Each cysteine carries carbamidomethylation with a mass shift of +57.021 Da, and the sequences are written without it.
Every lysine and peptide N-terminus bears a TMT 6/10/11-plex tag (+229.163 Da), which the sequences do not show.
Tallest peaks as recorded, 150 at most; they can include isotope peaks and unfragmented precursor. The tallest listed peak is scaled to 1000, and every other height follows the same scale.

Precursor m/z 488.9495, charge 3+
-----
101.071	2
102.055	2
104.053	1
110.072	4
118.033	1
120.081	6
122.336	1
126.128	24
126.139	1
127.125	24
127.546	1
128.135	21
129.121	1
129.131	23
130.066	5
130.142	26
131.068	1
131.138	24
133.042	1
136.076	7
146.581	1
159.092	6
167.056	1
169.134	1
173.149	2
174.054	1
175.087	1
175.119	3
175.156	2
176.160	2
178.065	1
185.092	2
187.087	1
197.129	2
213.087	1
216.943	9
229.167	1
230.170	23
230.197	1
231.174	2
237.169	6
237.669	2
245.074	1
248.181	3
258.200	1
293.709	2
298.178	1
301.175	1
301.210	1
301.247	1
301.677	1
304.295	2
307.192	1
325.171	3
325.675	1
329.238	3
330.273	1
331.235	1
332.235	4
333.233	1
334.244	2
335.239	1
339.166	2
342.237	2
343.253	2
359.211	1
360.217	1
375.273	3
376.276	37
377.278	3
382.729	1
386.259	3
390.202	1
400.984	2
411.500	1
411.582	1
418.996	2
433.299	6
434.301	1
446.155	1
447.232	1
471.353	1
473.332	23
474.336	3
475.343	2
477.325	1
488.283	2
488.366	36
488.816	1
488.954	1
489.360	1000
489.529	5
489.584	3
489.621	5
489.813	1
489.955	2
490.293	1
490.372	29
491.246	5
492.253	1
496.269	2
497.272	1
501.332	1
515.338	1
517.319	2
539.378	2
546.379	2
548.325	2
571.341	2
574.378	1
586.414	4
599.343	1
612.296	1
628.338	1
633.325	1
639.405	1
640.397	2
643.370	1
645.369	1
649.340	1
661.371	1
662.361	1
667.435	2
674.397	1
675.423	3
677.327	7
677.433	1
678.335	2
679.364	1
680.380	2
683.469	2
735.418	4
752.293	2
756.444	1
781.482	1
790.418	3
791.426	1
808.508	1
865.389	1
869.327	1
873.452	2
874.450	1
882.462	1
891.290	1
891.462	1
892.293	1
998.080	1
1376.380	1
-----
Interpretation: CTWLTTPK
Match confidence: firm
Modifications: only the fixed ones | Elemental formula: C61[13C]8H111N13[15N]2O17S | Calculated mass: 1463.8212 Da | Share of listed intensity explained: 18% | Precursor neutral mass: 1463.827 Da
Peak annotations: 376.276: y1+, 130.142: reporter, 126.128: reporter, 127.125: reporter, 131.138: reporter, 230.170: tag ion, 129.131: reporter, 473.332: y2+, 128.135: reporter, 677.327: b3+, 237.169: y2++, 159.092: imm. W, 491.246: b2+, 377.278: y1+ M+1, 474.336: y2+ M+1, 790.418: b4+, 675.423: y4+, 873.452: b5-H2O+, 678.335: b3+ M+1, 475.343: y2+ M+2, 237.669: y2++ M+1, 231.174: tag ion M+1, 574.378: y3+, 390.202: b1+, 874.450: b5-H2O+ M+1, 649.340: a3+, 891.462: b5+, 492.253: b2+ M+1, 133.042: imm. C(cam), 791.426: b4+ M+1

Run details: The sample derives from Rattus norvegicus. Recorded for this sample: material: adenohypophysis; multiplexed conditions: negative control and GnRH (gonadorelin) treated. Peptides were produced with trypsin as the protease. Recorded with HCD fragmentation (instrument: Q Exactive HF).